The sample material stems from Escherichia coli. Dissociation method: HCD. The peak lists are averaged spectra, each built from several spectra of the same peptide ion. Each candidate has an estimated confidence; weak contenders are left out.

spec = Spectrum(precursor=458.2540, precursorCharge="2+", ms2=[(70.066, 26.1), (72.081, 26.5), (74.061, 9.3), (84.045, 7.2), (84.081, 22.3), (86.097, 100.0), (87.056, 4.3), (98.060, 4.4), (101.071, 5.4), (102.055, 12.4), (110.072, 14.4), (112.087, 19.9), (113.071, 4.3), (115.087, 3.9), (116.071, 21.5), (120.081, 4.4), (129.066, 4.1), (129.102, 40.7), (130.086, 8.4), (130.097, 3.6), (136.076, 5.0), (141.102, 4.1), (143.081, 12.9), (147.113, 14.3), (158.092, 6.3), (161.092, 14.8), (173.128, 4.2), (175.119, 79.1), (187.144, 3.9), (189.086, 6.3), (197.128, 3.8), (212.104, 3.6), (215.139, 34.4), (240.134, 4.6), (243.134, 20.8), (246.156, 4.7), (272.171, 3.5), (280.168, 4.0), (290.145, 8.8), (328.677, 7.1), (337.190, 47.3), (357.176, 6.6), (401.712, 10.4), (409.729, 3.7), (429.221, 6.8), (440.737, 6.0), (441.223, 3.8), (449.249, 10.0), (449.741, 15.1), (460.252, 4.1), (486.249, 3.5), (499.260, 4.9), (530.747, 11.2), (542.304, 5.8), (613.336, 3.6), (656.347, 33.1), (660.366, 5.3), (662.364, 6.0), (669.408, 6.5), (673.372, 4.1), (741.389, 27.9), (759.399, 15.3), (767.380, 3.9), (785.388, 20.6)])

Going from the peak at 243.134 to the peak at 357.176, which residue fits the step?
Peak-to-peak difference 114.042; matches asparagine (N), residue mass 114.043.

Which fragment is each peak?
175.119 (y1 +R), 290.145 (y2 +D), 280.168 (y4++ +LR), 673.372 (y5 +N), 337.190 (y5++), 401.712 (y6++ +E), 243.134 (b2 +LE), 357.176 (b3 +N), 741.389 (b6 +LRD), 158.092 (y1-NH3), 429.221 (y3-NH3), 542.304 (y4-NH3), 656.347 (y5-NH3), 328.677 (y5-NH3++), 785.388 (y6-NH3), 215.139 (a2), 449.249 (prec-H2O++), 449.741 (prec-NH3++), 499.260 (internal-NLRD), 84.045 (imm E-H2O), 86.097 (imm L/I), 87.056 (imm N), 102.055 (imm E), 112.087 (imm R-NH3)

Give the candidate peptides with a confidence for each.
1. LENLRDR (confident, 99%)

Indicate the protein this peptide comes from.
Dual-action ribosomal maturation protein DarP (darP, P0A8X0), residues 118 to 124.

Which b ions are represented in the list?
b2, b3 and b6.

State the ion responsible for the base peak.
The ion imm L/I accounts for m/z 86.097: the immonium ion of leucine or isoleucine.

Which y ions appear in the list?
y1, y2, y4, y5 and y6.